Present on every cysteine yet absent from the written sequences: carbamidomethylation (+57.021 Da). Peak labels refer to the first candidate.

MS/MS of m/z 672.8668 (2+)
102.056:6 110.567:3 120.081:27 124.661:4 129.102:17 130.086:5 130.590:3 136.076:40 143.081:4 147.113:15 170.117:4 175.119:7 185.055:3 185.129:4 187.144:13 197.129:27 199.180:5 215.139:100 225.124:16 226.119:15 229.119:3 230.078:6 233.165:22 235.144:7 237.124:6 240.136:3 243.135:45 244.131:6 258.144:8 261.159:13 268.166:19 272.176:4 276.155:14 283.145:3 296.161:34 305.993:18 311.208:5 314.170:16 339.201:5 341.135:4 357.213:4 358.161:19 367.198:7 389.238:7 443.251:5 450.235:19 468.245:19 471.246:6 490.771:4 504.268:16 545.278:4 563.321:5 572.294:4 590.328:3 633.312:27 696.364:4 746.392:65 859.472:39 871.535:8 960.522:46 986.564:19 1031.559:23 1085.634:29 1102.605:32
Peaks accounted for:
ion	m/z
y1	147.113
y2	276.155
y3	389.238
y4	504.268
y5	633.312
y6	746.392
y7	859.472
y8	960.522
y9	1031.559
y10	1102.605
b2	243.135
b3	314.170
y1-H2O	129.102
y1-NH3	130.086
y2-H2O	258.144
b2-H2O	225.124
b3-H2O	296.161
b4-H2O	367.198
b5-H2O	468.245
a1	102.056
a2	215.139
AA internal	143.081
LA internal	185.129
AAT-H2O internal	226.119
DI internal	229.119
AAT internal	244.131
LAAT internal	357.213
IED internal	358.161
IIED internal	471.246
Sequence: ELAATIIEDIEK
Certainty: almost certain, 99%
Elemental formula: C59H101N13O22 | Theoretical neutral mass: 1343.7184 Da | Precursor mass error: +0.5 ppm | Explained intensity: 63% | Cleavages seen: 10 of 11

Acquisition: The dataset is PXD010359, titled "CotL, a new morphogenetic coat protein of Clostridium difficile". The sample under study is from Clostridioides difficile 630. Experimental condition: strain: 630; material: spores; extract: total spore proteins, urea 8 M. Enzyme used for proteolysis: trypsin. Fragmentation was carried out by HCD, with Q Exactive HF as the instrument.